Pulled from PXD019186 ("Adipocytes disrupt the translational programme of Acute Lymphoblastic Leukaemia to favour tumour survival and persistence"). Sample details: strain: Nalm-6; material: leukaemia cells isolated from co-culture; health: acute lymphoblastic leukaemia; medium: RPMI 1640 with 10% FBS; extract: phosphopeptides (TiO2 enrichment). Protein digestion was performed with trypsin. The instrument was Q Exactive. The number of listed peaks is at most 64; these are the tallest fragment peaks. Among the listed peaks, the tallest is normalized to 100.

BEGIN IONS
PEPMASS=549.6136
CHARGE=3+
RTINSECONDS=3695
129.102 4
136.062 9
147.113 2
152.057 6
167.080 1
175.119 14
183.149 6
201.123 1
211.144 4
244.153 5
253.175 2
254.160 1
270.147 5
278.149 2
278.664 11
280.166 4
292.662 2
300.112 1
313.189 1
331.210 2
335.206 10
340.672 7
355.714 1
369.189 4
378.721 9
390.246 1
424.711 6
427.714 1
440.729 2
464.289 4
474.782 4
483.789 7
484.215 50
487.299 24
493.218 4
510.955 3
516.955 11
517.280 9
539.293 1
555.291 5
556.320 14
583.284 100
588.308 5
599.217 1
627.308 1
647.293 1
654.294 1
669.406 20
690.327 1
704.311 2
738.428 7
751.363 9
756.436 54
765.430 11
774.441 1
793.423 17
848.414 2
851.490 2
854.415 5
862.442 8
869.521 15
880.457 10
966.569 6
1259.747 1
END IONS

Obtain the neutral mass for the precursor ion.
1645.819 Da, where the mass equals 3 times (m/z − 1.00728).

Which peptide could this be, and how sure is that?
RPDDVPLSLS(ph)PSKR, 99%

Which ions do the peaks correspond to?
{"583.28": "b5", "756.44": "y7-98", "484.22": "b4", "487.30": "y4", "669.41": "y6-98", "793.42": "b7", "869.52": "y8-98", "556.32": "y5-98", "175.12": "y1", "278.66": "y5-98^2+", "765.43": "a7", "516.96": "precursor-98^3+", "335.21": "y6-98^2+", "880.46": "b8", "378.72": "y7-98^2+", "862.44": "b8-18", "340.67": "b6^2+", "483.79": "y9-98^2+", "183.15": "int. PL-28", "966.57": "y9-98", "854.42": "y7", "555.29": "a5", "244.15": "y4^2+", "211.14": "int. PL", "369.19": "b3", "440.73": "b8^2+", "654.29": "y5", "201.12": "int. LS", "427.71": "y7^2+", "390.25": "y3", "313.19": "int. PSK", "254.16": "b2"}

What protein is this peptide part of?
Leucine-rich repeat and WD repeat-containing protein 1 (LRWD1, Q9UFC0), residues 234 to 247.